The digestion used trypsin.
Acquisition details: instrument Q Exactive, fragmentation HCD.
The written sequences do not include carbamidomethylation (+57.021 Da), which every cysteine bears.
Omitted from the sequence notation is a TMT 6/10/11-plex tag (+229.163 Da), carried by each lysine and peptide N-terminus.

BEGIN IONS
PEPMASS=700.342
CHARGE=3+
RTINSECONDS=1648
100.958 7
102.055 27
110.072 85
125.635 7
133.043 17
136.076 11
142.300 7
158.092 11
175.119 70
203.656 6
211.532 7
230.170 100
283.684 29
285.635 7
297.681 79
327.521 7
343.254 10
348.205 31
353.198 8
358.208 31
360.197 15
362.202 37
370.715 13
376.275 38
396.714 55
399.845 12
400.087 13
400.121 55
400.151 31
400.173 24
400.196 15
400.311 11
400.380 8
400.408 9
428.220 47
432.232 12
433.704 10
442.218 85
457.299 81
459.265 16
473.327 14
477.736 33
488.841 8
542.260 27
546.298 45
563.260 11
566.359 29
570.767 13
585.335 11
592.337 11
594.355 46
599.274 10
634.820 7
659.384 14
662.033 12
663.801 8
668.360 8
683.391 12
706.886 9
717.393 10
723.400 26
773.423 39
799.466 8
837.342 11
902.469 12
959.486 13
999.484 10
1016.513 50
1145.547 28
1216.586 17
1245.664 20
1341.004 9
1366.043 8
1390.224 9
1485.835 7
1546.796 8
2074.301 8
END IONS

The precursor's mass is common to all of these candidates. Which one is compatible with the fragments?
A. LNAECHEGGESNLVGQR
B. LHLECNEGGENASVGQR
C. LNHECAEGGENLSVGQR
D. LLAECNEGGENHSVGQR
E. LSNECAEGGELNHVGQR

Best fit: C
Compare the matched b and y ions: 15 for A, 5 for B, 23 for C, 5 for D and 4 for E.

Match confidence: 99%
Peak labels:
102.055: imm(E)
110.072: imm(H)
133.043: imm(C(cam))
158.092: y1-NH3
175.119: y1
230.170: tag ion
297.681: b3++
343.254: b1
353.198: b4-H2O++
360.197: y3
362.202: b4++
433.704: b5-NH3++
442.218: b5++
457.299: b2
459.265: y4
477.736: b6++
542.260: b7++
546.298: y5
566.359: a3
570.767: b8++
594.355: b3
599.274: b9++
659.384: y6
663.801: b10++
723.400: b4
773.423: y7
902.469: y8
959.486: y9
999.484: y10-NH3
1016.513: y10
1145.547: y11
1216.586: y12